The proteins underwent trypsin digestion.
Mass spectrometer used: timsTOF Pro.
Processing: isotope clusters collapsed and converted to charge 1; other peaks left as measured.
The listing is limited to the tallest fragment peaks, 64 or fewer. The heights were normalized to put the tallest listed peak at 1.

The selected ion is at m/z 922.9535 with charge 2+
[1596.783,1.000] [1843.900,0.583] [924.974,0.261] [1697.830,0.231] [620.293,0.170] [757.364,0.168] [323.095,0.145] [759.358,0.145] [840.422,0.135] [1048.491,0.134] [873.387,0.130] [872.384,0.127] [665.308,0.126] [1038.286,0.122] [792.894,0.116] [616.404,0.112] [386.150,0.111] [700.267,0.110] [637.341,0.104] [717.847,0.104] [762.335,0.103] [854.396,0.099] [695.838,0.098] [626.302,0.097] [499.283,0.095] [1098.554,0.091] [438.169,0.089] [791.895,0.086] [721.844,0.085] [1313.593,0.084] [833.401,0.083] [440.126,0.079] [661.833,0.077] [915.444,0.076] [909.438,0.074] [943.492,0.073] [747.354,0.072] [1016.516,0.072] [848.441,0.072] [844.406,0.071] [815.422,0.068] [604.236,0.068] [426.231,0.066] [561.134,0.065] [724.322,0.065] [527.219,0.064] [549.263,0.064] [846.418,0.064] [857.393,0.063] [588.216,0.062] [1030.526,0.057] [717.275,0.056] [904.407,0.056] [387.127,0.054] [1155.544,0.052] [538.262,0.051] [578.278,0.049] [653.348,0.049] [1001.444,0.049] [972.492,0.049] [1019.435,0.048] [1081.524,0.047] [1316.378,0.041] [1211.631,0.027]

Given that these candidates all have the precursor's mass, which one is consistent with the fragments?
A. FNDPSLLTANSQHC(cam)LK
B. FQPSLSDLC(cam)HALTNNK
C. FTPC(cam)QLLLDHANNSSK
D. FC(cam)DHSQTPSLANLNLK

Option C: FTPC(cam)QLLLDHANNSSK. Matched b and y ions: 1 for A, 2 for B, 9 for C and 1 for D.

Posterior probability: 99%
Peak annotations:
internal PC(cam)Q: 386.150
y5: 549.263
y6: 620.293
y12-NH3++: 661.833
b6: 747.354
y7: 757.364
y15-H2O++: 840.422
y8: 872.384
y8 M+1: 873.387
y10-NH3: 1081.524
y10: 1098.554
y11: 1211.631
y14: 1596.783
y15: 1697.830